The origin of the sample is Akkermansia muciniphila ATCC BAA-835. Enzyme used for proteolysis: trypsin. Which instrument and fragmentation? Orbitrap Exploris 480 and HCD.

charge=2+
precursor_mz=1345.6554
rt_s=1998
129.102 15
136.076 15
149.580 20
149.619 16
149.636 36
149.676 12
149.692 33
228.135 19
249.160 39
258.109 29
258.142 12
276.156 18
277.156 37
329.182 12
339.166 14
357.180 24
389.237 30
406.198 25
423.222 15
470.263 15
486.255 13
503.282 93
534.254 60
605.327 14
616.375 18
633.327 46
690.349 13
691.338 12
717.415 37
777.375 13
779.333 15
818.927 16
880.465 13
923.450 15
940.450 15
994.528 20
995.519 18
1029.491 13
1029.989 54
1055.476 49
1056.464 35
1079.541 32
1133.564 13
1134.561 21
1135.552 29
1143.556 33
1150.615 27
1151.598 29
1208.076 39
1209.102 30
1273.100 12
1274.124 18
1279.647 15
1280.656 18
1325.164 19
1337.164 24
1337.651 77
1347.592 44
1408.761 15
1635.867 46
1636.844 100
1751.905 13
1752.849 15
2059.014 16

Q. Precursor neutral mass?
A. Taking the proton mass 1.00728 off the m/z and then multiplying by 2 gives 2689.296 Da.

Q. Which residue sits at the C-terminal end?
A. Lysine, i.e. K.

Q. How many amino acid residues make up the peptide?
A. 23 residues.

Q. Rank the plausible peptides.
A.
- YIEQVGSYDPMKEGVNYTINLEK | 99%

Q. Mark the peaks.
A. 129.10: y1-H2O, 136.08: immonium Y, 228.14: internal QV, 249.16: a2, 258.11: internal EQ, 258.14: y2-H2O, 276.16: y2, 277.16: b2, 329.18: internal TIN, 339.17: internal EQV-H2O, 357.18: internal EQV, 389.24: y3, 406.20: b3, 470.26: internal IEQV, 486.26: y4-NH3, 503.28: y4, 534.25: b4, 605.33: a5, 616.38: y5, 633.33: b5, 690.35: b6, 717.42: y6, 777.38: b7, 880.47: y7, 940.45: b8, 994.53: y8, 1029.49: y18^2+, 1055.48: b9, 1133.56: y10-NH3, 1134.56: y20-NH3^2+, 1150.62: y10, 1208.08: b21^2+, 1279.65: y11, 1280.66: y11 iso1, 1337.16: prec-NH3^2+, 1635.87: y14

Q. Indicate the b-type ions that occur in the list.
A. b2, b3, b4, b5, b6, b7, b8, b9 and b21.

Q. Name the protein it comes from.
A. Small ribosomal subunit protein bS16 (rpsP, B2UMG5), residues 33 to 55.